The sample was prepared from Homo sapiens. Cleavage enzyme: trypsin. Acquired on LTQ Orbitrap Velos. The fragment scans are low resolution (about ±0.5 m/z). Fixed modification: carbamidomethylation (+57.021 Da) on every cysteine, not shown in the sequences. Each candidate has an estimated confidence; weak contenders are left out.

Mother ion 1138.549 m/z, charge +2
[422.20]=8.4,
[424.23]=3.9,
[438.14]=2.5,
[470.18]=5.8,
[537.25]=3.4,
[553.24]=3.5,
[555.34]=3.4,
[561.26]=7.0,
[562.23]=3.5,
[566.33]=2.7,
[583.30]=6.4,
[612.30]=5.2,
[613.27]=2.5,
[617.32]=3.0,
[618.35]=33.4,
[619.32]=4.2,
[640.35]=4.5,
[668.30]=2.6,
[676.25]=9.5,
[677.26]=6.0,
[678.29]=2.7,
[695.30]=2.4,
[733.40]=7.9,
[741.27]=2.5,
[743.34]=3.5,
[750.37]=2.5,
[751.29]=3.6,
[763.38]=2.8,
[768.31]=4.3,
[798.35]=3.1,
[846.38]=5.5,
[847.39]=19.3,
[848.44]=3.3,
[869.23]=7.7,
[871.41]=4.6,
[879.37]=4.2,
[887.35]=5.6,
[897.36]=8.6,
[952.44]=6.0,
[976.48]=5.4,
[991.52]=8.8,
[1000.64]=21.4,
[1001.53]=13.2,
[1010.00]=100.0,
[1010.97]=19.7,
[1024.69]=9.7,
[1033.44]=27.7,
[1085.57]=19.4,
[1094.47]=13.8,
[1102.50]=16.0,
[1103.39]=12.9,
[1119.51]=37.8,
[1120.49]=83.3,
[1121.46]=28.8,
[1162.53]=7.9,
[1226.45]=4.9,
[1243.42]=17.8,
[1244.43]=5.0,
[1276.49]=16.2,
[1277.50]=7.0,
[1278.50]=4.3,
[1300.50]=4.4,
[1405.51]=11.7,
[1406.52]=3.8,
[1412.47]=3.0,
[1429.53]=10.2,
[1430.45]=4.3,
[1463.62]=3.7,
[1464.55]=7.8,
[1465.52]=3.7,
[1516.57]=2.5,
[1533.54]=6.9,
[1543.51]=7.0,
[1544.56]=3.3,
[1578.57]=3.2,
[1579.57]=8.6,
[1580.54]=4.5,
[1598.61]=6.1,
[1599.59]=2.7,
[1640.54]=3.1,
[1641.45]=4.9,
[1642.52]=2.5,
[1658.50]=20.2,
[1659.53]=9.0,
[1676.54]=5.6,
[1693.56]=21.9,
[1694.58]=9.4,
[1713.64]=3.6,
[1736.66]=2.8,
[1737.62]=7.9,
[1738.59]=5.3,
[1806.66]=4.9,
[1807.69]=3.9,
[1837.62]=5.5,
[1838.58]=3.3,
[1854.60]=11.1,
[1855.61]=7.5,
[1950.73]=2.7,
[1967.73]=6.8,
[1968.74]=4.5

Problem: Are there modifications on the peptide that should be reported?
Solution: Yes - a heavy SILAC label on R19.

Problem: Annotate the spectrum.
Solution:
y3+	422.20
y5+	618.35
y6+	733.40
y7+	847.39
y8+	976.48
y9+	1033.44
y10+	1162.53
y11+	1276.49
y12+	1405.51
y13+	1533.54
y14+	1693.56
y15+	1806.66
y17++	1024.69
b4+	470.18
b5+	583.30
b6+	743.34
b7+	871.41
b10+	1243.42
b11+	1300.50
b12+	1429.53
b13+	1543.51
b14+	1658.50
b16+	1854.60
b17+	1967.73
y13-NH3+	1516.57
y14-NH3+	1676.54
b5-NH3+	566.33
b10-NH3+	1226.45
b12-NH3+	1412.47
b14-H2O+	1640.54
b14-NH3+	1641.45
b15-H2O+	1737.62
b16-NH3+	1837.62
b17-NH3+	1950.73
y5+ isotope	619.32
y7+ isotope	848.44
b10+ isotope	1244.43
y11+ isotope	1277.50
y12+ isotope	1406.52
b12+ isotope	1430.45
b13+ isotope	1544.56
b14-NH3+ isotope	1642.52
b14+ isotope	1659.53
y14+ isotope	1694.58
y15+ isotope	1807.69
b16-NH3+ isotope	1838.58
b16+ isotope	1855.61
b17+ isotope	1968.74

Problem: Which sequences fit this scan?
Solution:
1) NIELICQENEGENDPVLQR[+6.0201] [0.99]

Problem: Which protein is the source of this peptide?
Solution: Microtubule-associated protein RP/EB family member 1 (MAPRE1, Q15691), residues 223 to 241.